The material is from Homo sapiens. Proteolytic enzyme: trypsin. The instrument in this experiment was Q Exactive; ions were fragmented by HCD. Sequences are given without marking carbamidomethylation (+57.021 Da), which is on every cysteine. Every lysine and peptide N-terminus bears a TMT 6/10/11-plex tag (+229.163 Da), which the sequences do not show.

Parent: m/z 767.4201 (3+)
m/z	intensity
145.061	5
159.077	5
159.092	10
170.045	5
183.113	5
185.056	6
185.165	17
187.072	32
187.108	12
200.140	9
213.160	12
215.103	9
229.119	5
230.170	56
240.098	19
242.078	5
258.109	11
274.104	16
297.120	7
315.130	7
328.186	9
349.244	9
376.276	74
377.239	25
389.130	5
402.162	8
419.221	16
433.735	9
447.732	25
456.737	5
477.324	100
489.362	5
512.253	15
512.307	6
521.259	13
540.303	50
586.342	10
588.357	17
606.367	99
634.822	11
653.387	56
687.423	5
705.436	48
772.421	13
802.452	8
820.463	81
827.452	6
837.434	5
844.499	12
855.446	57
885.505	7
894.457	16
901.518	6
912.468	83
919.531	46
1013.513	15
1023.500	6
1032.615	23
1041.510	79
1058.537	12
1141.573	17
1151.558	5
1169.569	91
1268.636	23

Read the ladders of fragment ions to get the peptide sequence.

A neutral mass of 2299.238 Da follows from the precursor at m/z 767.4201 with charge 3+.

From the C-terminus, the y series, with water plus one proton (19.018) as its origin:
y1 376.276: +357.258 = K(+229.16)
y2 477.324: +101.048 = T
y3 606.367: +129.043 = E
y4 705.436: +99.069 = V
y5 820.463: +115.027 = D
y6 919.531: +99.068 = V
y7 1032.615: +113.084 = L/I
The gap from the last y ion to the whole peptide (MH+) is 1267.63, which corresponds to an unread stretch

b series | from N-terminus | start H+ (1.007):
b1 377.239: +376.232 = F with the terminal +229.16
b2 540.303: +163.064 = Y
b3 653.387: +113.084 = L/I
b5 855.446: +202.059 = maybe A + M, or D + S; order not shown
b6 912.468: +57.022 = G
b7 1041.510: +129.042 = E
b8 1169.569: +128.059 = Q
b9 1268.636: +99.067 = V

So far the sequence reads FYL<202.059>GEQVLVDVETK, with masses in place of the unread parts. Each L may be isoleucine.

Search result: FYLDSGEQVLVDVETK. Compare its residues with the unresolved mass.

- DS: calculated 202.059, observed 202.059
Peptide mass: 2299.235 Da (calculated).

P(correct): 0.99
Assignments: 145.061 [internal SG] | 159.077 [internal GE-CO] | 185.165 [internal VL-CO] | 187.072 [internal GE] | 187.108 [internal VD-CO] | 213.160 [internal VL] | 215.103 [internal VD] | 229.119 [internal LD] | 230.170 [tag ion] | 240.098 [internal EQ-H2O] | 258.109 [internal EQ] | 274.104 [internal SGE] | 297.120 [internal GEQ-H2O] | 315.130 [internal GEQ] | 328.186 [internal LVD] | 349.244 [a1] | 376.276 [y1] | 377.239 [b1] | 389.130 [internal DSGE] | 402.162 [internal SGEQ] | 477.324 [y2] | 512.307 [a2] | 540.303 [b2] | 588.357 [y3-H2O] | 606.367 [y3] | 653.387 [b3] | 687.423 [y4-H2O] | 705.436 [y4] | 802.452 [y5-H2O] | 820.463 [y5] | 827.452 [a5] | 837.434 [b5-H2O] | 855.446 [b5] | 894.457 [b6-H2O] | 901.518 [y6-H2O] | 912.468 [b6] | 919.531 [y6] | 1013.513 [a7] | 1023.500 [b7-H2O] | 1032.615 [y7] | 1041.510 [b7] | 1141.573 [a8] | 1151.558 [b8-H2O] | 1169.569 [b8] | 1268.636 [b9]